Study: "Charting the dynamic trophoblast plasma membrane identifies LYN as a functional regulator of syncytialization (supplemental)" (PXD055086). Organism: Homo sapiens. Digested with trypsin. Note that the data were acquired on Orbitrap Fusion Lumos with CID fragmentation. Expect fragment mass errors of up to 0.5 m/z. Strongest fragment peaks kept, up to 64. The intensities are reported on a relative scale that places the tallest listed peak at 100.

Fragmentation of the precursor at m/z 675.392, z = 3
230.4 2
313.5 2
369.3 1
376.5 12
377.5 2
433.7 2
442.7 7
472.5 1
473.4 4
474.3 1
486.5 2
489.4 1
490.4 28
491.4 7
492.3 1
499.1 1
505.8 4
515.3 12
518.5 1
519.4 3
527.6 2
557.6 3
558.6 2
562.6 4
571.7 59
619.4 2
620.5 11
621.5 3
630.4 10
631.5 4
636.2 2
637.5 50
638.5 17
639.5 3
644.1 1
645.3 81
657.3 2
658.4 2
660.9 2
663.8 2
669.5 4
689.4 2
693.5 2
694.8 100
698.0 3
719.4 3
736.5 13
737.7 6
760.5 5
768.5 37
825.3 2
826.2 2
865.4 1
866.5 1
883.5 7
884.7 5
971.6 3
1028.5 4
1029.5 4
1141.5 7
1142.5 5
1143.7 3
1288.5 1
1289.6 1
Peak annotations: 694.8 (b(11)++), 645.3 (b(10)++), 571.7 (b(9)++), 637.5 (y(3)+), 490.4 (y(2)+), 638.5 (y(3)+ iso1), 736.5 (y(4)+), 515.3 (b(8)++), 376.5 (y(1)+), 620.5 (y(3)-NH3+), 630.4 (b(4)+), 491.4 (y(2)+ iso1), 1141.5 (b(9)+), 883.5 (y(5)+), 1142.5 (b(9)+ iso1), 1028.5 (b(8)+), 631.5 (b(4)+ iso1), 505.8 (b(8)-H2O++), 669.5 (p-H2O+++), 562.6 (b(9)-H2O++), 621.5 (y(3)-NH3+ iso1), 698.0 (y(10)++), 719.4 (y(4)-NH3+), 971.6 (b(7)+), 619.4 (y(3)-H2O+), 377.5 (y(1)+ iso1)
First choice: (+229.16)-GITEPPFGIFVFNK(+229.16) - 0.99
Chemical formula: C93[13C]8H152N18[15N]2O23
Matched intensity: 79%
Cleavages seen: 8 of 13
Protein: Desmoglein-2 (DSG2, Q14126)
Protein positions: 93-106
Precursor neutral mass: 2023.154 Da